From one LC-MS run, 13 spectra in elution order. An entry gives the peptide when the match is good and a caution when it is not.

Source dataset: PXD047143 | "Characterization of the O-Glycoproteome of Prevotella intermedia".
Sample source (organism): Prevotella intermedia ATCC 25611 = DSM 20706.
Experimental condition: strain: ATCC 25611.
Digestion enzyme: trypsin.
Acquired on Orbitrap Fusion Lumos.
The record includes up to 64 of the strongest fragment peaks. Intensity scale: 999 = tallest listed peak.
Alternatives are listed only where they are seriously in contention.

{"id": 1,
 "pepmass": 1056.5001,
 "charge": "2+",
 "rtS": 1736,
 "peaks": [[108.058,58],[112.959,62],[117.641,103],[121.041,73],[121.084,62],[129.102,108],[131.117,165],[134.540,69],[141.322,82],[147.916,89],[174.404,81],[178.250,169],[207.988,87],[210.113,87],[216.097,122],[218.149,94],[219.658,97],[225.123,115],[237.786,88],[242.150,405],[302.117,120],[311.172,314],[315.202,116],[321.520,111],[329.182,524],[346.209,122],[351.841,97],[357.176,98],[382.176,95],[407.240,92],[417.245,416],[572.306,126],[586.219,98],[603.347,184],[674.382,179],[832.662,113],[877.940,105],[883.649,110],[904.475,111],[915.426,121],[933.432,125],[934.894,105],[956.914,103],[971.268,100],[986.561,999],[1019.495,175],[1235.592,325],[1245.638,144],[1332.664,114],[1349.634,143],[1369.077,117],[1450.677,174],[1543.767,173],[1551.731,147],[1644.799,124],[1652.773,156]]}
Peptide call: IQSMTTTNTN(deam)DTEASVAQAK
Certainty: 80%
Also possible: IQSMTTTN(deam)TNDTEASVAQAK (confidence 5%)
Observed mass: 2110.986 Da
Ion assignments (best match):
| m/z | ion |
|---|---|
| 129.102 | y1-H2O |
| 216.097 | int QS |
| 218.149 | y2 |
| 225.123 | b2-NH3 |
| 242.150 | b2 |
| 311.172 | b3-H2O |
| 329.182 | b3 |
| 346.209 | y3 |
| 417.245 | y4 |
| 603.347 | y6 |
| 674.382 | y7 |
| 904.475 | y9 |
| 1019.495 | y10 |
| 1235.592 | y12 |
| 1349.634 | y13 |
| 1450.677 | y14 |
| 1551.731 | y15 |
| 1652.773 | y16 |

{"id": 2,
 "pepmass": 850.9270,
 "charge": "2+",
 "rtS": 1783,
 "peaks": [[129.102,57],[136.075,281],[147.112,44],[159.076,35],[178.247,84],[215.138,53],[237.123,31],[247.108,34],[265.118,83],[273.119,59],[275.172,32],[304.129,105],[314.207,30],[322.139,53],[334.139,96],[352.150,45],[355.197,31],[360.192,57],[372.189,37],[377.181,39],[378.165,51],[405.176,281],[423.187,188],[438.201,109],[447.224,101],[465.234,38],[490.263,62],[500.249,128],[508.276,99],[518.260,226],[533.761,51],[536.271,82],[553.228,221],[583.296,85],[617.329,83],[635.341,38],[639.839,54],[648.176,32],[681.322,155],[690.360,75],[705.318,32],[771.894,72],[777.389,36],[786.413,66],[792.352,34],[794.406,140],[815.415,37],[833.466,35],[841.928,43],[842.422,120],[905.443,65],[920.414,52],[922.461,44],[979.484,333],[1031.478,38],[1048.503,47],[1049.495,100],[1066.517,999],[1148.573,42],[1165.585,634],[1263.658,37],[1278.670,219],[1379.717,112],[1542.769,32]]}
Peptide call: ASYTLVSGQLKDM(diox)QK
Certainty: 90%
Formula: C72H121N19O26S; Monoisotopic mass: 1699.8451 Da; Share of listed intensity explained: 86%; Bond coverage: 14 of 14; Observed mass: 1699.839 Da
Ion assignments:
| m/z | ion |
|---|---|
| 129.102 | y1-H2O |
| 136.075 | imm. Y |
| 147.112 | y1 |
| 159.076 | b2 |
| 215.138 | int TL |
| 237.123 | int YT-CO |
| 247.108 | int YT-H2O |
| 265.118 | int YT |
| 273.119 | int SGQ |
| 275.172 | y2 |
| 304.129 | b3-H2O |
| 314.207 | int TLV |
| 322.139 | b3 |
| 334.139 | int SYT-H2O |
| 352.150 | int SYT |
| 372.189 | int VSGQ |
| 405.176 | b4-H2O |
| 423.187 | b4 |
| 438.201 | y3 |
| 465.234 | int SYTL |
| 508.276 | a5 |
| 518.260 | b5-H2O |
| 533.761 | y9²⁺ |
| 536.271 | b5 |
| 553.228 | y4 |
| 583.296 | y10²⁺ |
| 617.329 | b6-H2O |
| 635.341 | b6 |
| 639.839 | y11²⁺ |
| 681.322 | y5 |
| 690.360 | y12²⁺ |
| 771.894 | y13²⁺ |
| 794.406 | y6 |
| 815.415 | y14²⁺ |
| 841.928 | parent-H2O²⁺ |
| 842.422 | parent-NH3²⁺ |
| 905.443 | y7-NH3 |
| 922.461 | y7 |
| 979.484 | y8 |
| 1048.503 | y9-H2O |
| 1049.495 | y9-NH3 |
| 1066.517 | y9 |
| 1165.585 | y10 |
| 1263.658 | b12 |
| 1278.670 | y11 |
| 1379.717 | y12 |
| 1542.769 | y13 |

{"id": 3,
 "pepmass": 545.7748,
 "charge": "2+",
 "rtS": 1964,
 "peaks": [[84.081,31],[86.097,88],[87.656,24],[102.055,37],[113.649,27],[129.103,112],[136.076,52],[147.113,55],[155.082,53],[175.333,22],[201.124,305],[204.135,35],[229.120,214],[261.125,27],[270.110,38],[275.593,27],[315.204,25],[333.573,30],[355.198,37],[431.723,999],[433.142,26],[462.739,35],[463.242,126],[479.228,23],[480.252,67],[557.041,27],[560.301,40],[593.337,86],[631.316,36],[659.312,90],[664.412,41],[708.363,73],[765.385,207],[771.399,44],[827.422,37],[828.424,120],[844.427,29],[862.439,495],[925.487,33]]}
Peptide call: VEPGDIM(diox)IGK
Certainty: 90%
Formula: C46H79N11O17S; Monoisotopic mass: 1089.5376 Da; Share of listed intensity explained: 78%; Bond coverage: 7 of 9; Observed mass: 1089.535 Da
Ion assignments:
| m/z | ion |
|---|---|
| 84.081 | imm. K-NH3 |
| 86.097 | imm. L/I |
| 102.055 | imm. E |
| 129.103 | y1-H2O |
| 147.113 | y1 |
| 155.082 | int PG |
| 201.124 | a2 |
| 204.135 | y2 |
| 229.120 | b2 |
| 270.110 | int PGD |
| 431.723 | y8²⁺ |
| 480.252 | y4 |
| 593.337 | y5 |
| 659.312 | int PGDIM(diox)I |
| 708.363 | y6 |
| 765.385 | y7 |
| 844.427 | y8-H2O |
| 862.439 | y8 |

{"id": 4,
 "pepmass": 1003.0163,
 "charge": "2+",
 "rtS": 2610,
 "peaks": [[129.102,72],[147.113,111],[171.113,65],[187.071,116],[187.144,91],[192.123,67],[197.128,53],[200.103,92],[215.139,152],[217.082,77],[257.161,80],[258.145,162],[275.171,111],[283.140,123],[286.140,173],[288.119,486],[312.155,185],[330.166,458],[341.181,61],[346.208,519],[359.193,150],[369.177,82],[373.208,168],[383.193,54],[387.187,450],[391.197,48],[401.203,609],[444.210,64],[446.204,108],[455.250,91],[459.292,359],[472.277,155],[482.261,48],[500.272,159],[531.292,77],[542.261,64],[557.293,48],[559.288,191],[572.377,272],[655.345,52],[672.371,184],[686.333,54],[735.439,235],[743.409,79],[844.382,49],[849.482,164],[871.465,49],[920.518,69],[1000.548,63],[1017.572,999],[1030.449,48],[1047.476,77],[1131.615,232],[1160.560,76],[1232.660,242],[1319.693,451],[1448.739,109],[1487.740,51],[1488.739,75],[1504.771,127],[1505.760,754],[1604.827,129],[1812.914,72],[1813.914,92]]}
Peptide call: ITDAVGQ(deam)STNPANYLIAQK
Certainty: 99%
Formula: C87H141N23O31; Monoisotopic mass: 2004.0164 Da; Share of listed intensity explained: 87%; Bond coverage: 17 of 18; Observed mass: 2004.018 Da
Ion assignments:
| m/z | ion |
|---|---|
| 129.102 | y1-H2O |
| 147.113 | y1 |
| 171.113 | int AV |
| 187.071 | int DA |
| 187.144 | a2 |
| 197.128 | b2-H2O |
| 200.103 | int AQ |
| 215.139 | b2 |
| 217.082 | int TD |
| 257.161 | y2-H2O |
| 258.145 | y2-NH3 |
| 275.171 | y2 |
| 283.140 | int NPA |
| 286.140 | int DAV |
| 288.119 | int TDA |
| 312.155 | b3-H2O |
| 330.166 | b3 |
| 346.208 | y3 |
| 373.208 | a4 |
| 383.193 | b4-H2O |
| 387.187 | int TDAV |
| 391.197 | int NYL |
| 401.203 | b4 |
| 446.204 | int PANY |
| 459.292 | y4 |
| 472.277 | a5 |
| 482.261 | b5-H2O |
| 500.272 | b5 |
| 557.293 | b6 |
| 559.288 | int PANYL |
| 572.377 | y5 |
| 672.371 | int PANYLI |
| 686.333 | b7 |
| 735.439 | y6 |
| 849.482 | y7 |
| 920.518 | y8 |
| 1000.548 | y9-NH3 |
| 1017.572 | y9 |
| 1131.615 | y10 |
| 1232.660 | y11 |
| 1319.693 | y12 |
| 1448.739 | y13 |
| 1487.740 | y14-H2O |
| 1488.739 | y14-NH3 |
| 1505.760 | y14 |
| 1604.827 | y15 |

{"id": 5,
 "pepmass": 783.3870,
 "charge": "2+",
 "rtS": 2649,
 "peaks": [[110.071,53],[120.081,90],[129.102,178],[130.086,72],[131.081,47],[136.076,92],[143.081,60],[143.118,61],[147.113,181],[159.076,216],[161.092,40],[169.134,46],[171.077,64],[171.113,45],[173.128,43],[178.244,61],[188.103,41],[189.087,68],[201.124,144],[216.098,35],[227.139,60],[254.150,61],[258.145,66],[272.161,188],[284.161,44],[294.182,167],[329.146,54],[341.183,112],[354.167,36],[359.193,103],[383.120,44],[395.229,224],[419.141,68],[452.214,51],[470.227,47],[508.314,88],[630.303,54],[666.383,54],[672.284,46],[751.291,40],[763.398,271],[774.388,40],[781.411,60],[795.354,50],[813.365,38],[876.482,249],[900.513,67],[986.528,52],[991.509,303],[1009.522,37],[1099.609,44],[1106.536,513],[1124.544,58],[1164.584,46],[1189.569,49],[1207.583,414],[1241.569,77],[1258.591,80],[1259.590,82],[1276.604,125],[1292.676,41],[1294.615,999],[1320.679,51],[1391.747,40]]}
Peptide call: TGISTDDID(-h2o)GTLTFK
Certainty: 85%
Formula: C68H108N16O26; Monoisotopic mass: 1564.7621 Da; Share of listed intensity explained: 77%; Bond coverage: 12 of 14; Observed mass: 1564.759 Da
Ion assignments:
| m/z | ion |
|---|---|
| 120.081 | imm. F |
| 129.102 | y1-H2O |
| 130.086 | y1-NH3 |
| 131.081 | a2 |
| 143.118 | int GI-CO |
| 147.113 | y1 |
| 159.076 | b2 |
| 161.092 | int ST-CO |
| 171.077 | int ST-H2O |
| 171.113 | int GI |
| 173.128 | int IS-CO |
| 189.087 | int ST |
| 201.124 | int IS |
| 254.150 | b3-H2O |
| 258.145 | int GIS |
| 272.161 | b3 |
| 294.182 | y2 |
| 341.183 | b4-H2O |
| 359.193 | b4 |
| 395.229 | y3 |
| 419.141 | int STDD |
| 508.314 | y4 |
| 666.383 | y6 |
| 672.284 | b7-H2O |
| 763.398 | y7 |
| 774.388 | parent-H2O²⁺ |
| 876.482 | y8 |
| 991.509 | y9 |
| 1106.536 | y10 |
| 1189.569 | y11-H2O |
| 1207.583 | y11 |
| 1276.604 | y12-H2O |
| 1294.615 | y12 |

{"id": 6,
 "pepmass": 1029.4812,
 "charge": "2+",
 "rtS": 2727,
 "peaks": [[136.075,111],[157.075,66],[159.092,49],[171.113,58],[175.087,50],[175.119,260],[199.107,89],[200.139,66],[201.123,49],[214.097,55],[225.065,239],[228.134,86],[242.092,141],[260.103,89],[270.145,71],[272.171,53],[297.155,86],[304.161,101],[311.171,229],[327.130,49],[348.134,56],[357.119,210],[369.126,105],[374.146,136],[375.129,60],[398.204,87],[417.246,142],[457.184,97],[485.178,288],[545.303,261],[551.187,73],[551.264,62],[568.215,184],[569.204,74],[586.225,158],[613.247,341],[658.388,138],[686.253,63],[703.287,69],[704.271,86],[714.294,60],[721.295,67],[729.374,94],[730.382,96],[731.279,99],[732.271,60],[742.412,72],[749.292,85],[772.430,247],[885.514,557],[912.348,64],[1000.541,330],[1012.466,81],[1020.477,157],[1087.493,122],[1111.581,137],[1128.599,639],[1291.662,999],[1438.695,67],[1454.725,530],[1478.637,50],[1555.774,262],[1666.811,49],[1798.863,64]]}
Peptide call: W(ox)GDQTYYQDLNIQLER
Certainty: 70%
Observed mass: 2056.948 Da
Ion assignments:
| m/z | ion |
|---|---|
| 136.075 | imm. Y |
| 159.092 | imm. W |
| 175.087 | a1 |
| 175.119 | y1 |
| 200.139 | int LN-CO |
| 228.134 | int LN |
| 242.092 | b2-H2O |
| 260.103 | b2 |
| 304.161 | y2 |
| 357.119 | b3-H2O |
| 375.129 | b3 |
| 417.246 | y3 |
| 485.178 | b4-H2O |
| 545.303 | y4 |
| 586.225 | b5-H2O |
| 658.388 | y5 |
| 749.292 | b6-H2O |
| 772.430 | y6 |
| 885.514 | y7 |
| 912.348 | b7-H2O |
| 1000.541 | y8 |
| 1020.477 | parent-H2O²⁺ |
| 1111.581 | y9-NH3 |
| 1128.599 | y9 |
| 1291.662 | y10 |
| 1454.725 | y11 |
| 1555.774 | y12 |
| 1666.811 | y13-NH3 |
| 1798.863 | y14 |

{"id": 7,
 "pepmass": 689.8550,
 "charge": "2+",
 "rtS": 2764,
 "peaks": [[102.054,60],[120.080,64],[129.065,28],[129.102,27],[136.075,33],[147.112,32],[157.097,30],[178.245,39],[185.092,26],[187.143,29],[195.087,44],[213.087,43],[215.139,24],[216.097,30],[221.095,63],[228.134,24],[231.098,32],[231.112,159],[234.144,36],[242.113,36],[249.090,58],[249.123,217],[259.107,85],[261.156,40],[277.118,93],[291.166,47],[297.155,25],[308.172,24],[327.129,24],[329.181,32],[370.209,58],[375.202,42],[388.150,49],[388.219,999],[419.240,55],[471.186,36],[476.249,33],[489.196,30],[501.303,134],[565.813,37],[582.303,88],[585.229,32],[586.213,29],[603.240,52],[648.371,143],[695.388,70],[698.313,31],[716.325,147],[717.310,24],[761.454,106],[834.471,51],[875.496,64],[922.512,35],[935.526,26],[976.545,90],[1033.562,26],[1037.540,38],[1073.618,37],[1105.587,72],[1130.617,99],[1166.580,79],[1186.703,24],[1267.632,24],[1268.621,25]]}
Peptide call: M(ox)TPAQFLEALNK
Certainty: 65%
Observed mass: 1377.695 Da
Ion assignments:
| m/z | ion |
|---|---|
| 102.054 | imm. E |
| 120.080 | imm. F |
| 129.102 | y1-H2O |
| 147.112 | y1 |
| 185.092 | b2-CH4SO |
| 221.095 | a2 |
| 249.090 | b2 |
| 261.156 | y2 |
| 565.813 | y10²⁺ |
| 834.471 | y7 |
| 1033.562 | y9 |
| 1130.617 | y10 |

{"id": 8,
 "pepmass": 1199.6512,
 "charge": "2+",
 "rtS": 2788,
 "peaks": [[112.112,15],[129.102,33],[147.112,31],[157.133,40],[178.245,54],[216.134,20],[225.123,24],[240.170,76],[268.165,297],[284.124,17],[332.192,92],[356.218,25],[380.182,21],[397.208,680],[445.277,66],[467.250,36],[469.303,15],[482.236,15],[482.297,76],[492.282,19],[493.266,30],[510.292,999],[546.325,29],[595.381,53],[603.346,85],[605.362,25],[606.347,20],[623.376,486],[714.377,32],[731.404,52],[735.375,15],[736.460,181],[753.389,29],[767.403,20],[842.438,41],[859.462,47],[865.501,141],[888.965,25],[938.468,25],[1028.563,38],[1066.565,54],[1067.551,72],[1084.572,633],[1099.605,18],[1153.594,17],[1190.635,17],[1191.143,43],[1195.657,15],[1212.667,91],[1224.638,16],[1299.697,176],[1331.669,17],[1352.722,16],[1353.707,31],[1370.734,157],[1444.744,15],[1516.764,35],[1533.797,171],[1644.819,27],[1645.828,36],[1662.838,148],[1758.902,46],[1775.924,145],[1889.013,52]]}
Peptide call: (+26)-IQELILEYASKPQQQGTLGQK
Certainty: 90%
Monoisotopic mass: 2397.2904 Da; Share of listed intensity explained: 94%; Bond coverage: 17 of 20; Observed mass: 2397.288 Da
Ion assignments:
| m/z | ion |
|---|---|
| 112.112 | a1 |
| 129.102 | y1-H2O |
| 147.112 | y1 |
| 216.134 | int SK |
| 240.170 | a2 |
| 268.165 | b2 |
| 332.192 | y3 |
| 356.218 | int ELI |
| 380.182 | b3-NH3 |
| 397.208 | b3 |
| 445.277 | y4 |
| 469.303 | int ELIL |
| 482.236 | int PQQQ |
| 482.297 | a4 |
| 492.282 | b4-H2O |
| 493.266 | b4-NH3 |
| 510.292 | b4 |
| 546.325 | y5 |
| 595.381 | a5 |
| 603.346 | y6 |
| 605.362 | b5-H2O |
| 606.347 | b5-NH3 |
| 623.376 | b5 |
| 714.377 | y7-NH3 |
| 731.404 | y7 |
| 736.460 | b6 |
| 767.403 | y14²⁺ |
| 842.438 | y8-NH3 |
| 859.462 | y8 |
| 865.501 | b7 |
| 1028.563 | b8 |
| 1066.565 | y10-H2O |
| 1067.551 | y10-NH3 |
| 1084.572 | y10 |
| 1099.605 | b9 |
| 1190.635 | parent-H2O²⁺ |
| 1191.143 | parent-NH3²⁺ |
| 1212.667 | y11 |
| 1299.697 | y12 |
| 1352.722 | y13-H2O |
| 1353.707 | y13-NH3 |
| 1370.734 | y13 |
| 1516.764 | y14-NH3 |
| 1533.797 | y14 |
| 1644.819 | y15-H2O |
| 1645.828 | y15-NH3 |
| 1662.838 | y15 |
| 1758.902 | y16-NH3 |
| 1775.924 | y16 |
| 1889.013 | y17 |

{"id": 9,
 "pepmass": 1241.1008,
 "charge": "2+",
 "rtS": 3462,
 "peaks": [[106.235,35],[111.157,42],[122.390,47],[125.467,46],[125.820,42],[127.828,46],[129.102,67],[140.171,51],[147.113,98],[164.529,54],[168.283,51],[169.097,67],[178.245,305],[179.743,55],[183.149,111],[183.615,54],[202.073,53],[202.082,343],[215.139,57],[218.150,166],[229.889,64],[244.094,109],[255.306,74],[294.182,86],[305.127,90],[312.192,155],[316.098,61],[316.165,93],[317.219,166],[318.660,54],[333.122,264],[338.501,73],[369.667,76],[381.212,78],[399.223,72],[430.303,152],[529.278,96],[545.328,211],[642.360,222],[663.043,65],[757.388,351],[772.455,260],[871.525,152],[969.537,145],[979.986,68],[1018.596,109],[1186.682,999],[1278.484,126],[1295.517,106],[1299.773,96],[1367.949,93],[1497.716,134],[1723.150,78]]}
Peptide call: SNMFDQTDENLPAFVNIDIVAK
Certainty: 99%
Formula: C109H169N27O37S; Monoisotopic mass: 2480.1893 Da; Share of listed intensity explained: 61%; Bond coverage: 12 of 21; Observed mass: 2480.187 Da
Ion assignments:
| m/z | ion |
|---|---|
| 129.102 | y1-H2O |
| 147.113 | y1 |
| 169.097 | int PA |
| 202.082 | b2 |
| 218.150 | y2 |
| 244.094 | int DQ |
| 305.127 | a3 |
| 316.098 | b3-NH3 |
| 316.165 | int PAF |
| 317.219 | y3 |
| 333.122 | b3 |
| 399.223 | int DIVA |
| 430.303 | y4 |
| 529.278 | int PAFVN |
| 545.328 | y5 |
| 642.360 | int PAFVNI |
| 772.455 | y7 |
| 871.525 | y8 |
| 1018.596 | y9 |
| 1186.682 | y11 |
| 1278.484 | b11-NH3 |
| 1295.517 | b11 |
| 1299.773 | y12 |

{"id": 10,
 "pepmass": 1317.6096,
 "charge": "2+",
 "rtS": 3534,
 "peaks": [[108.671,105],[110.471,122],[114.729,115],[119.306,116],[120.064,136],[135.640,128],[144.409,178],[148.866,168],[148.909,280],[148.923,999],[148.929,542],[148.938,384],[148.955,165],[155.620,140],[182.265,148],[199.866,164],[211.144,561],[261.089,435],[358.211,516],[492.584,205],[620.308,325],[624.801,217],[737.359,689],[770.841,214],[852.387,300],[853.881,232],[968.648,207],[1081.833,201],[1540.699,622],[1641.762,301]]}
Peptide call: MEIPLFFDTPTANTGFN(deam)EYAAQR
Certainty: 60%
Observed mass: 2633.205 Da
Ion assignments:
| m/z | ion |
|---|---|
| 261.089 | b2 |
| 358.211 | int PLF |
| 620.308 | int PLFFD |
| 737.359 | y6 |
| 770.841 | y14²⁺ |
| 852.387 | y7 |
| 1540.699 | y14 |
| 1641.762 | y15 |

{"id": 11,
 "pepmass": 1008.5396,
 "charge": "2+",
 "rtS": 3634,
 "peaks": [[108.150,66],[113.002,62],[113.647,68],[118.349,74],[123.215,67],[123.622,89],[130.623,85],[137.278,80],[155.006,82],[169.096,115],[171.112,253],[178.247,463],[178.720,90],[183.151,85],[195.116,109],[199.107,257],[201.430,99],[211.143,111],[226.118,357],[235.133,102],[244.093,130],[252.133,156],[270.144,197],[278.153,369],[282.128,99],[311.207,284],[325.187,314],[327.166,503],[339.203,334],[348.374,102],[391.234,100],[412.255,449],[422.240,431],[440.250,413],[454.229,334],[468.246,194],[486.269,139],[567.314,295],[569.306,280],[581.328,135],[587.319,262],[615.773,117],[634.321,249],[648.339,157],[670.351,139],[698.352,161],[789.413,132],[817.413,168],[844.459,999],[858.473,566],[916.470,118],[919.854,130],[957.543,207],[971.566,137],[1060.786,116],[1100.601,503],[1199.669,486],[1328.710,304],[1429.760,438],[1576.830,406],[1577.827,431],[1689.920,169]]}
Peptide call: TPAGLFTEVE(me)LPINEIMK
Certainty: 65%
Also possible: TPAGLFTEVELPINE(me)IMK (confidence 20%)
Observed mass: 2015.065 Da
Ion assignments (best match):
| m/z | ion |
|---|---|
| 169.096 | int PA |
| 171.112 | a2 |
| 199.107 | b2 |
| 211.143 | int LP |
| 226.118 | int PAG |
| 244.093 | int NE |
| 252.133 | b3-H2O |
| 270.144 | b3 |
| 278.153 | y2 |
| 325.187 | int PIN |
| 327.166 | b4 |
| 339.203 | int PAGL |
| 391.234 | y3 |
| 412.255 | a5 |
| 422.240 | b5-H2O |
| 440.250 | b5 |
| 454.229 | int PINE |
| 486.269 | int PAGLF |
| 567.314 | int PINEI |
| 569.306 | b6-H2O |
| 587.319 | b6 |
| 634.321 | y5 |
| 670.351 | b7-H2O |
| 698.352 | int PINEIM |
| 789.413 | a8 |
| 817.413 | b8 |
| 844.459 | y7 |
| 916.470 | b9 |
| 957.543 | y8 |
| 1100.601 | y9 |
| 1199.669 | y10 |
| 1328.710 | y11 |
| 1429.760 | y12 |
| 1576.830 | y13 |
| 1577.827 | y13 13C |
| 1689.920 | y14 |

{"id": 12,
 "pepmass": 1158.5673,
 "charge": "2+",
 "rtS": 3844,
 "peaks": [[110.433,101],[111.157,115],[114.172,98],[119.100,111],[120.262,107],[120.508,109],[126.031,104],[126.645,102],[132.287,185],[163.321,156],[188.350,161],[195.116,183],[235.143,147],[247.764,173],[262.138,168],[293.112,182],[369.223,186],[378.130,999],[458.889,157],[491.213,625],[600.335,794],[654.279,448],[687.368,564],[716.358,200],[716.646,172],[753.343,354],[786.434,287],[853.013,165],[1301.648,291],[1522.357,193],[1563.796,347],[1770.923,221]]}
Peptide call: (fo)-DYALYVYVTEDGIVSPQIDK
Certainty: 40%
Observed mass: 2315.120 Da
Ion assignments:
| m/z | ion |
|---|---|
| 262.138 | y2 |
| 378.130 | b3 |
| 491.213 | b4 |
| 600.335 | y5 |
| 654.279 | b5 |
| 687.368 | y6 |
| 753.343 | b6 |
| 786.434 | y7 |
| 1301.648 | y12 |
| 1563.796 | y14 |

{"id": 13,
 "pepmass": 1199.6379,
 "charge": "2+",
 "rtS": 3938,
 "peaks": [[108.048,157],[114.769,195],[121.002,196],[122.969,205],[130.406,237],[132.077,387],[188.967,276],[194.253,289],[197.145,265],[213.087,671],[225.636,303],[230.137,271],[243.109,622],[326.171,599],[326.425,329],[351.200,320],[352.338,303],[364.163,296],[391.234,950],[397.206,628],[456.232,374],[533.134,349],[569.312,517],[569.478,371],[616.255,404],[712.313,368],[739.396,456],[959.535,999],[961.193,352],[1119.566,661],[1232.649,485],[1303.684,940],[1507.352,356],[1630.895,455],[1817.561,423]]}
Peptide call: NQPDLAQTLIALC(cam)PIMNIPFK with an M+1 precursor
Certainty: 90%
Formula: C108H177N27O30S2; Monoisotopic mass: 2396.2596 Da; Share of listed intensity explained: 46%; Bond coverage: 7 of 20; Observed mass: 2397.261 Da (M+1 peak)
Ion assignments:
| m/z | ion |
|---|---|
| 243.109 | b2 |
| 326.171 | int PDL |
| 391.234 | y3 |
| 397.206 | int PDLA |
| 569.312 | int PIMNI |
| 959.535 | y8 |
| 1119.566 | y9 |
| 1232.649 | y10 |
| 1303.684 | y11 |
| 1630.895 | y14 |